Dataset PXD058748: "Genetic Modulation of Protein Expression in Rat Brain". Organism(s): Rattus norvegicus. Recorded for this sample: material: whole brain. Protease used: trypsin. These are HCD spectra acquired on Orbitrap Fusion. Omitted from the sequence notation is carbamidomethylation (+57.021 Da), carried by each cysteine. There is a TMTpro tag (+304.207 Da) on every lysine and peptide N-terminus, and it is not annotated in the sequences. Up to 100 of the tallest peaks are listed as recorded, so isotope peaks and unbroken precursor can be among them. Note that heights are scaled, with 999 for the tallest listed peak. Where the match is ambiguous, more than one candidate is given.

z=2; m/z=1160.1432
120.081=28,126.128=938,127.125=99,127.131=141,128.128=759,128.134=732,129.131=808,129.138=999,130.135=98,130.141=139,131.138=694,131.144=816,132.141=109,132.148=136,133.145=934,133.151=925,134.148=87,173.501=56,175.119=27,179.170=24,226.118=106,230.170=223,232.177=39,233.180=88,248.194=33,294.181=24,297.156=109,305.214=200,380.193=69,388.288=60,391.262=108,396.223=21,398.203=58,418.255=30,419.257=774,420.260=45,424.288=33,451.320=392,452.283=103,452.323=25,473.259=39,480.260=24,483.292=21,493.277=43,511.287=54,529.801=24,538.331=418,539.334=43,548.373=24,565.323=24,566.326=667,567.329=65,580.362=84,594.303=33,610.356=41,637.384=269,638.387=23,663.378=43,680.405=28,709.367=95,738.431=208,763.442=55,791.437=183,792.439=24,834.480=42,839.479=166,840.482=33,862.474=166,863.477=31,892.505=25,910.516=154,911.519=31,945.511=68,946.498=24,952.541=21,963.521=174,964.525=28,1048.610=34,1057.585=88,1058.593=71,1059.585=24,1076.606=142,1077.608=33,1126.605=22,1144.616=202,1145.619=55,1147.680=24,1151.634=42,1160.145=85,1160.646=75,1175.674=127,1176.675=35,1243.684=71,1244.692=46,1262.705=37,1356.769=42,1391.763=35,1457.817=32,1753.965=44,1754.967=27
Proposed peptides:
1. NFPQATLVSFATTGEK (99%)
Chemical formula: C93[13C]14H169N21[15N]4O31; Calculated monoisotopic mass: 2318.2767 Da; Precursor error: -2.1 ppm; Share of listed intensity explained: 92%; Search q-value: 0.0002; Observed mass: 2318.272 Da; Residues whose order the peaks leave open: none
Peak annotations:
120.08  F immonium
126.13  tag reporter
127.13  tag reporter
127.13  tag reporter
128.13  tag reporter
128.13  tag reporter
129.13  tag reporter
129.14  tag reporter
130.14  tag reporter
130.14  tag reporter
131.14  tag reporter
131.14  tag reporter
132.14  tag reporter
132.15  tag reporter
133.15  tag reporter
133.15  tag reporter
134.15  tag reporter
226.12  internal-PQ
297.16  internal-PQA
305.21  tag ion
391.26  a1
398.20  internal-PQAT
419.26  b1
420.26  b1 13C
451.32  y1
452.32  y1 13C
511.29  internal-PQATL
538.33  a2
539.33  a2 13C
566.33  b2
567.33  b2 13C
580.36  y2
610.36  internal-PQATLV
637.38  y3
638.39  y3 13C
663.38  b3
738.43  y4
763.44  a4
791.44  b4
792.44  b4 13C
834.48  a5
839.48  y5
840.48  y5 13C
862.47  b5
863.48  b5 13C
892.51  y6-H2O
910.52  y6
911.52  y6 13C
945.51  b6-H2O
946.50  b6-NH3
963.52  b6
964.53  b6 13C
1048.61  a7
1057.59  y7
1058.59  y7 13C
1076.61  b7
1077.61  b7 13C
1126.61  y8-H2O
1144.62  y8
1145.62  y8 13C
1147.68  a8
1151.63  p-NH3++
1160.15  p++
1160.65  p++ 13C
1175.67  b8
1176.68  b8 13C
1243.68  y9
1244.69  y9 13C
1262.71  b9
1356.77  y10
1391.76  b10-H2O
1457.82  y11
1753.97  y14
1754.97  y14 13C